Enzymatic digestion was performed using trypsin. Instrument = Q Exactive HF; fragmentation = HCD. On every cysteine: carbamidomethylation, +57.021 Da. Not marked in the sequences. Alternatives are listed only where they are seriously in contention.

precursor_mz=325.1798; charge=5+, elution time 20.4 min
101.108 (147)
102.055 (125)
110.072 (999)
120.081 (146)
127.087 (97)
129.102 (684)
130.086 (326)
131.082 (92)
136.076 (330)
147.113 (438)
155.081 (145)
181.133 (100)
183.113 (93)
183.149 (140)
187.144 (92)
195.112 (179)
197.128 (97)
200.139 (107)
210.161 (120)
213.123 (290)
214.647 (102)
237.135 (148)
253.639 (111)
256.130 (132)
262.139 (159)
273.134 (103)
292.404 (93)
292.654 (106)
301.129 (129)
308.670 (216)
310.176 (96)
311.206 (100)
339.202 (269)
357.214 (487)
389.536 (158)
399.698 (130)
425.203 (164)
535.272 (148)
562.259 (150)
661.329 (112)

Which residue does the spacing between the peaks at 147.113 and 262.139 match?
The gap comes to 115.026. The residue that fits is aspartate (D), residue mass 115.027.

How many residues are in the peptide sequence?
A total of 14 residues.

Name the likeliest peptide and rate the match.
  KVEVPGTIHVHYDK (confident)

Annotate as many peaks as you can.
a1+ 101.108, imm E 102.055, imm H 110.072, int(PG-CO) 127.087, y1-H2O+ 129.102, y1-NH3+ 130.086, imm Y 136.076, y1+ 147.113, int(PG) 155.081, int(VP) 197.128, b2-H2O+ 210.161, int(HV) 237.135, int(PGT) 256.130, y2+ 262.139, int(HY-CO) 273.134, int(HY) 301.129, b3-H2O+ 339.202, b3+ 357.214, y10+++ 389.536, y6++ 399.698, y3+ 425.203, y9++ 535.272, y4+ 562.259, y5+ 661.329

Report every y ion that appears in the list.
y1, y2, y3, y4, y5, y6, y9 and y10.

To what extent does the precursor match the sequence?
The error is +0.1 ppm, given a calculated m/z of 325.1798.

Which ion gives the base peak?
Assignment for m/z 110.072: imm H, i.e. the immonium ion of histidine.